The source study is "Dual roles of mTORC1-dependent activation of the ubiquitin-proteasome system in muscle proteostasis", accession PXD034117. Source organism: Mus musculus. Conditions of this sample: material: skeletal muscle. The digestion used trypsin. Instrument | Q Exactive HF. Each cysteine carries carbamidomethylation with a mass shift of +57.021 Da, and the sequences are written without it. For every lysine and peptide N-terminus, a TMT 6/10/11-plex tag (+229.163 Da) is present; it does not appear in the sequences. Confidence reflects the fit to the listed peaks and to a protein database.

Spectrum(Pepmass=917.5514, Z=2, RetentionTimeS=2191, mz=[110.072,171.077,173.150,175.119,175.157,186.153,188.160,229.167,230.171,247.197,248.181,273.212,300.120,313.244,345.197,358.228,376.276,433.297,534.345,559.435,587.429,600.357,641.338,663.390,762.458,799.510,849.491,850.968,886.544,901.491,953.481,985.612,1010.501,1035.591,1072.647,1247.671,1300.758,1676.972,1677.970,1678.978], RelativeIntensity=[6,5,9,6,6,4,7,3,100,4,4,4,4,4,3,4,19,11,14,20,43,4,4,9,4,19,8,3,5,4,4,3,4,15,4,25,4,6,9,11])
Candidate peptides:
1. KPDSVSVETGK, 0.99
Modified residues: only the fixed ones; Theoretical neutral mass: 1833.0816 Da; Intensity explained: 72%; Bonds covered: 9 of 10; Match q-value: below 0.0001; Observed mass: 1833.088 Da
Ion assignments: cleaved tag (230.171); b1 (587.429); y10 (1247.671); a1 (559.435); y1 (376.276); b3 (799.510); y8 (1035.591); y3 (534.345); y2 (433.297); y4 (663.390); y6 (849.491); b4 (886.544); internal PDS (300.120); b6 (1072.647); y5 (762.458); b8 (1300.758); b5 (985.612)